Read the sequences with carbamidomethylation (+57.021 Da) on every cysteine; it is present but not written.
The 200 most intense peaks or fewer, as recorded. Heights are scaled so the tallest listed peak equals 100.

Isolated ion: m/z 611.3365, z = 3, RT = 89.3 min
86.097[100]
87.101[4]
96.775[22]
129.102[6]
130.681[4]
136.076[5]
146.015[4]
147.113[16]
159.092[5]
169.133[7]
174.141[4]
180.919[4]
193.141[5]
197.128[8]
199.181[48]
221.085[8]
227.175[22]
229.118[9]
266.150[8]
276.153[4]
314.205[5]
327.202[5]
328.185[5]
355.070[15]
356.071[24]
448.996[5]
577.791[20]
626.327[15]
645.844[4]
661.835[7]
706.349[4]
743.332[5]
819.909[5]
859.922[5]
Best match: LLSPVAPHLAEELWEK
Confidence: good
Lower-ranked matches: none
Mods: none
Calculated monoisotopic mass: 1830.9880 Da
Precursor error: -0.2 ppm
Backbone bonds with an ion: 6 of 15
Precursor neutral mass: 1830.988 Da
Stretches of unproven order: P4-V5, A6-P7, H8-W14
Matched peaks:
86.097  immonium L/I
87.101  immonium L/I M+1
129.102  y1-H2O
147.113  y1
159.092  immonium W
169.133  int(PV-CO)
197.128  int(PV)
199.181  a2
227.175  b2
276.153  y2
314.205  b3
577.791  y9²⁺
661.835  y11²⁺

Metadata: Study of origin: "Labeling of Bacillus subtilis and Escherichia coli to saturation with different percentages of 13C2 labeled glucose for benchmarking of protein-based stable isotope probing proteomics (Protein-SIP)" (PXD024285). Species listed for the study: Escherichia coli and Bacillus subtilis subsp. subtilis 6051-HGW. Experimental condition: strain: ATCC 6051; material: cells; medium: Bacillus minimal medium with glucose; treatment: glucose-2-13C labeling; dose: 0% 13C2 glucose (natural abundance). The protein sample was treated with trypsin for digestion. Run on Q Exactive Plus, fragmented with HCD.